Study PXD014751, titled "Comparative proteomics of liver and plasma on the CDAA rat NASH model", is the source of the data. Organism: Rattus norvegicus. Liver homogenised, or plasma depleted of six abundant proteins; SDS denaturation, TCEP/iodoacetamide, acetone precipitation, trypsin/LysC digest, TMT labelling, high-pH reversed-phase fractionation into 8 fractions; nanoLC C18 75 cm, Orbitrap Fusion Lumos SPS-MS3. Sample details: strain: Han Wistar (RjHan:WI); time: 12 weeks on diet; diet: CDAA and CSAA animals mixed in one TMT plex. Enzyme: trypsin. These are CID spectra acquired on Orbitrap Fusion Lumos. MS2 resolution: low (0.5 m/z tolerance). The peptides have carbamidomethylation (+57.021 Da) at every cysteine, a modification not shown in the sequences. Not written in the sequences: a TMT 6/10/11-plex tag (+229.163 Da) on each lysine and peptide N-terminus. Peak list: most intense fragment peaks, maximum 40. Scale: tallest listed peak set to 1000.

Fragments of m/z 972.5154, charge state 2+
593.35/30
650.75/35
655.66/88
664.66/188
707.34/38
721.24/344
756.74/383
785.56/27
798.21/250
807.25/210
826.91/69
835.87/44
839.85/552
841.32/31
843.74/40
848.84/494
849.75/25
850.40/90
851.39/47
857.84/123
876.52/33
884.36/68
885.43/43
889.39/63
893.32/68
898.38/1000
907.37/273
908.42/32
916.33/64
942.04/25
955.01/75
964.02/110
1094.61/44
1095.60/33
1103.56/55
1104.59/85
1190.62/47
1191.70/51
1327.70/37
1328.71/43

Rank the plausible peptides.
- YAEAGEGPVSHLATTVL (almost certain)

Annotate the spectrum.
1094.61 (y11) | 593.35 (b3) | 721.24 (b5) | 850.40 (b6) | 907.37 (b7) | 1103.56 (b9) | 1190.62 (b10) | 1327.70 (b11) | 664.66 (b11^2+) | 756.74 (b13^2+) | 807.25 (b14^2+) | 889.39 (b7-18) | 851.39 (b6 isotope) | 908.42 (b7 isotope) | 1095.60 (y11 isotope)

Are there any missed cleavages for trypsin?
Zero missed sites.

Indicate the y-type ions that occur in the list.
y11.

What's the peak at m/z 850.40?
The ion observed at m/z 850.40 is b6. It represents the first 6 residues (YAEAGE), charge 1+.